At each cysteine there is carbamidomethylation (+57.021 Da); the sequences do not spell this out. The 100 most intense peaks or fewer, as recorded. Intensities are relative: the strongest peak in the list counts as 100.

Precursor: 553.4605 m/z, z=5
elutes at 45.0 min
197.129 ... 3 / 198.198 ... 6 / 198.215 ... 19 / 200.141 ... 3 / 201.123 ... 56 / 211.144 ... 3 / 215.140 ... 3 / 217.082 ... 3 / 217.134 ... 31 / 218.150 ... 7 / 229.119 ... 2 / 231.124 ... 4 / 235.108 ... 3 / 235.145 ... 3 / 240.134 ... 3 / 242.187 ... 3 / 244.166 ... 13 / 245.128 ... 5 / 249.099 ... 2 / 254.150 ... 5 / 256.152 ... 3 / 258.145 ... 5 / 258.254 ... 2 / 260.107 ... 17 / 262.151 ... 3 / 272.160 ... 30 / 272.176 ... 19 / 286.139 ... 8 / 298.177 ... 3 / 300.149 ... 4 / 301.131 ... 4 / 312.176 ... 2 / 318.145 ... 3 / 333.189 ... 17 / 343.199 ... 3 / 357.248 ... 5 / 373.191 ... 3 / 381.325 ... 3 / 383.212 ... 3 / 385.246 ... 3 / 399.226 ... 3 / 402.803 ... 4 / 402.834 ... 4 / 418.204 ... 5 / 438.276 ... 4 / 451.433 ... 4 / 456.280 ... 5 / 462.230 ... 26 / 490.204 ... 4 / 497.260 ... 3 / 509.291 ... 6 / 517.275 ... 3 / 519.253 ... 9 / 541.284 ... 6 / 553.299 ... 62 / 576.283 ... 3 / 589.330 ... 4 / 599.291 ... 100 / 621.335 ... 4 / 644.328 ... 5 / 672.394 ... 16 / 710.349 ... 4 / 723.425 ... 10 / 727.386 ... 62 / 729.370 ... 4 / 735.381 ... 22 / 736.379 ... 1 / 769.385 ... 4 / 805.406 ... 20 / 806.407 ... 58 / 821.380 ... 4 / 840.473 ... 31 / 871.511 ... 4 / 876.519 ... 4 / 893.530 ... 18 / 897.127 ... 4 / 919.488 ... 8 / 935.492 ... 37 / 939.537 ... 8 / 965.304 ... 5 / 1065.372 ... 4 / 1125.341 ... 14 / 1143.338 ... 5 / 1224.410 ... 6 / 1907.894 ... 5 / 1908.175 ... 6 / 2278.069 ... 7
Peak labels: 599.291 is y5; 727.386 is y6; 201.123 is b2; 840.473 is y7; 217.134 is internal PF-CO; 272.160 is b3; 462.230 is y4; 333.189 is y3; 244.166 is a3; 939.537 is y8; 254.150 is b3-H2O; 456.280 is b5; 245.128 is internal PF; 357.248 is a4; 438.276 is b5-H2O; 300.149 is y5++; 385.246 is b4; 242.187 is internal IK; 217.082 is internal ES; 229.119 is internal EV
Suggested sequence: SLALAPFCCDRDCEEVIKHESAR
Match probability: 90%
Theoretical neutral mass: 2762.2575 Da | Explained intensity: 43% | Cleavages seen: 10 of 22 | From protein: Proline--tRNA ligase (A0A3Q0KMZ1) | Residues: 1265-1287 | Protein's organism: Schistosoma mansoni

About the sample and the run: The sample analysed here came from Schistosoma mansoni. Conditions of this sample: material: esophageal fragment; time: adult, 45 days after mouse infection. Proteolytic enzyme: trypsin.